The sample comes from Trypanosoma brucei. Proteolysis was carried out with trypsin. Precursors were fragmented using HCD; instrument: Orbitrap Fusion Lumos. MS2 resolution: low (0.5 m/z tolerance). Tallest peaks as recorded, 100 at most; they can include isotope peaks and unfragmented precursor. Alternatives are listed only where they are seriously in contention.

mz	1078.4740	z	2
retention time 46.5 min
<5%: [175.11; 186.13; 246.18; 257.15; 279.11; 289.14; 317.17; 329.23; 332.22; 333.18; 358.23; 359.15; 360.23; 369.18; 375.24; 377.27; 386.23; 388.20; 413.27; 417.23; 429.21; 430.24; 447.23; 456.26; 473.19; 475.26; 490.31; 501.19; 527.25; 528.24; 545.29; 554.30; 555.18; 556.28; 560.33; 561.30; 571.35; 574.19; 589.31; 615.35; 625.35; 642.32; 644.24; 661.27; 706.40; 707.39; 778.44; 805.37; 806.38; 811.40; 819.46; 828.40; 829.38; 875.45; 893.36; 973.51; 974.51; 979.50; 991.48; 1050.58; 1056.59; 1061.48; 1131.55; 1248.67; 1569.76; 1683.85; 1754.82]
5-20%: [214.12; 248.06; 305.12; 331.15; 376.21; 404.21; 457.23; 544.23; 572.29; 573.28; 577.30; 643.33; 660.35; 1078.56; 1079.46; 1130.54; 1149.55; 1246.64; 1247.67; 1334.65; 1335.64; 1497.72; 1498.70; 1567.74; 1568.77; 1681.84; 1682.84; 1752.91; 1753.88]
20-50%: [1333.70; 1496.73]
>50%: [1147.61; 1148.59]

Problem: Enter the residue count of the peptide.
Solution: 20 amino acid residues.

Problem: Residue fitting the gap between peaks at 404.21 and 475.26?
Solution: The two peaks differ by 71.05; this matches alanine (A), residue mass 71.04.

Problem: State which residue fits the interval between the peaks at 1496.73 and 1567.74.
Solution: A difference of 71.01 is observed; it matches alanine (A), residue mass 71.04.

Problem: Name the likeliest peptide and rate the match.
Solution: SC[Carbamidomethyl]GVANAYSVPAC[Carbamidomethyl]LEC[Carbamidomethyl]GNAR - 99%

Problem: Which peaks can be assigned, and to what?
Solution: 175.11 y1; 246.18 y2; 360.23 y3; 417.23 y4; 577.30 y5; 706.40 y6; 819.46 y7; 979.50 y8; 1050.58 y9; 1147.61 y10; 1246.64 y11; 1333.70 y12; 1496.73 y13; 1567.74 y14; 1681.84 y15; 1752.91 y16; 248.06 b2; 305.12 b3; 404.21 b4; 475.26 b5; 589.31 b6; 660.35 b7; 560.33 y5-NH3; 1130.54 y10-NH3; 386.23 b4-H2O; 457.23 b5-H2O; 571.35 b6-H2O; 572.29 b6-NH3; 642.32 b7-H2O; 643.33 b7-NH3; 805.37 b8-H2O; 806.38 b8-NH3; 893.36 b9-NH3; 991.48 b10-H2O; 376.21 a4; 447.23 a5; 573.28 b6-NH3 iso1; 644.24 b7-NH3 iso1; 661.27 b7 iso1; 707.39 y6 iso1; 1131.55 y10-NH3 iso1; 1148.59 y10 iso1; 1247.67 y11 iso1; 1334.65 y12 iso1; 1497.72 y13 iso1; 1568.77 y14 iso1; 1682.84 y15 iso1; 1753.88 y16 iso1

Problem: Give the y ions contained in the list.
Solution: y1, y2, y3, y4, y5, y6, y7, y8, y9, y10, y11, y12, y13, y14, y15 and y16.

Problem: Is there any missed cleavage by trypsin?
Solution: Missed sites: 0.

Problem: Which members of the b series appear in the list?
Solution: b2, b3, b4, b5, b6 and b7.